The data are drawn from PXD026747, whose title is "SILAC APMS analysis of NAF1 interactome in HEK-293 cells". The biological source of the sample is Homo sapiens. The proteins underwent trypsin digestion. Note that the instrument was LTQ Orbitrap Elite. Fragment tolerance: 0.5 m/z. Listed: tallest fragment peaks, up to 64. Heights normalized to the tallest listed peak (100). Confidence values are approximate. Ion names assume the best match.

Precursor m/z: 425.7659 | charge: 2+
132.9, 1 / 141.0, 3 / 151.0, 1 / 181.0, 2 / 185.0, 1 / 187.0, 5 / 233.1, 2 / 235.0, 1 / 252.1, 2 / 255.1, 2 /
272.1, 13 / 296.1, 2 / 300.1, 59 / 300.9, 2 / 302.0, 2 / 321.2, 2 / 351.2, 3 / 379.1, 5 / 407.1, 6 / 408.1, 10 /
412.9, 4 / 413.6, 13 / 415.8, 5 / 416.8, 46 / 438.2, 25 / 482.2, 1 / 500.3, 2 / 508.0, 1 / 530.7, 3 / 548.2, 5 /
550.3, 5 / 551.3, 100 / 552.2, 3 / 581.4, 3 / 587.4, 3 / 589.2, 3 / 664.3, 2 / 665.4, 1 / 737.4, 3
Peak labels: 252.1 y(2), 351.2 y(3), 438.2 y(4), 551.3 y(5), 737.4 y(6), 300.1 b(2), 500.3 b(4), 581.4 b(5)-H2O, 272.1 a(2), 416.8 precursor-H2O 2+, 552.2 y(5) 13C
What it could be: {"LWISVAR(+6)": 0.99}
Modified residues: a heavy SILAC label on R7
Calculated monoisotopic mass: 849.5168 Da
Bond coverage: 5 of 6
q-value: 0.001
Source protein: 116 kDa U5 small nuclear ribonucleoprotein component (EFTUD2, Q15029)
Species: Homo sapiens
Observed mass: 849.517 Da
Residues whose order the peaks leave open: A6-R7